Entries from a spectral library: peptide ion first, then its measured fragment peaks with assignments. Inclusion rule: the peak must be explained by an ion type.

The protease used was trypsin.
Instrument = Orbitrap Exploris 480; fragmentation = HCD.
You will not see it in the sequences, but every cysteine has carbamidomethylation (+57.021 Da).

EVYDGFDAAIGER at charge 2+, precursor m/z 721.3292
120.081|37 "imm(F)"
136.075|97 "imm(Y)"
175.119|51 "y1"
201.123|100 "a2"
229.117|28 "b2"
545.307|23 "y5"
616.344|36 "y6"
731.369|73 "y7"
878.438|26 "y8"
935.457|83 "y9"
1050.483|73 "y10"
1081.493|56 "b10"
1213.546|74 "y11"
Probability: 98%

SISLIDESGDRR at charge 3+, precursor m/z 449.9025
173.128|100 "a2"
175.119|31 "y1"
201.123|28 "b2"
243.133|27 "y4-H2O 2+"
252.135|6 "y4 2+"
270.145|10 "b3-H2O"
331.220|12 "y2"
360.178|8 "y6 2+"
474.231|6 "y8 2+"
574.287|37 "y10 2+"
817.350|5 "y7-NH3"
Probability: 99%

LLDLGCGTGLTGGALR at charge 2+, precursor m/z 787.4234
143.118|17 "int(LG-CO)"
171.113|7 "int(LG)"
175.119|19 "y1"
186.088|6 "int(GGA)"
199.180|34 "a2"
201.124|14 "int(LD-CO)"
227.175|23 "b2"
229.117|7 "int(LD)"
286.140|7 "int(DLG)"
331.145|8 "int(LGC)"
342.202|76 "b3"
399.224|10 "int(LDLG)"
416.263|6 "y4"
473.285|14 "y5"
574.333|21 "y6"
674.335|6 "y14 2+"
687.415|8 "y7"
744.436|35 "y8"
845.487|20 "y9"
902.505|53 "y10"
1000.517|6 "b10"
1062.540|38 "y11"
1119.558|100 "y12"
1232.640|18 "y13"
1347.667|32 "y14"
Probability: 99%

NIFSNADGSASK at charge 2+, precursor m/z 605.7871
120.081|13 "imm(F)"
129.102|10 "y1-H2O"
130.086|3 "y1-NH3"
147.112|7 "y1"
200.139|100 "a2"
228.134|29 "b2"
233.165|2 "int(IF-CO)"
234.144|3 "y2"
235.107|3 "int(FS)"
261.159|2 "int(IF)"
305.183|4 "y3"
358.175|2 "b3-NH3"
375.202|7 "b3"
449.233|10 "y5"
492.230|2 "y10 2+"
564.257|7 "y6"
635.298|6 "y7"
749.343|12 "y8"
819.358|2 "b8"
836.373|35 "y9"
965.443|5 "y10-H2O"
983.440|71 "y10"
Probability: 99%